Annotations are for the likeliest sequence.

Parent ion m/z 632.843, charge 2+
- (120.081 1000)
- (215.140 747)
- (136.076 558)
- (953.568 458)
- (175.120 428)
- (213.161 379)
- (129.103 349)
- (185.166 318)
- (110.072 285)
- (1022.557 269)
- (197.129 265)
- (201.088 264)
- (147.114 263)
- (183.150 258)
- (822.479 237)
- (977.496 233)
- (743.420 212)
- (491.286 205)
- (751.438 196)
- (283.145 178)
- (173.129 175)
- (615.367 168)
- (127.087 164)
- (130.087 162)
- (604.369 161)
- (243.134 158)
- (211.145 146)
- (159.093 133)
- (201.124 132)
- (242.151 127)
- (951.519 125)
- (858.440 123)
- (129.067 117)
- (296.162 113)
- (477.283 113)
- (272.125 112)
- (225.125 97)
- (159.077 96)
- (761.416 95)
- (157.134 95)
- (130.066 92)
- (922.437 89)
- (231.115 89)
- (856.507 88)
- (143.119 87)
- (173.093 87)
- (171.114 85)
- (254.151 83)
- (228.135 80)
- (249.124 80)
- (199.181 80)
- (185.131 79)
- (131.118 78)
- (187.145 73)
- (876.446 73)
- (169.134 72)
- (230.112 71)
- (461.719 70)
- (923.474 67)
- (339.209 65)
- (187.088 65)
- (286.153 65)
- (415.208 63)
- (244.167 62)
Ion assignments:
  147.114 y_1+ +K
  491.286 y_5+
  604.369 y_6+ +L
  751.438 y_7+ +F
  822.479 y_8+ +A
  951.519 y_9+ +E
  1022.557 y_10+ +A
  243.134 b_2+ +EI
  129.103 y_1-H2O+
  130.087 y_1-NH3+
  225.125 b_2-H2O+
  296.162 b_3-H2O+
  215.140 a_2+
  272.125 internal AEA
  120.081 imm. F
Peptide call: EIAEAFLGSTVK
Reliability: almost certain, 99%
PTMs: none | Measured neutral mass: 1263.671 Da

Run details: The protein sample was treated with trypsin for digestion. Fragmentation type: HCD.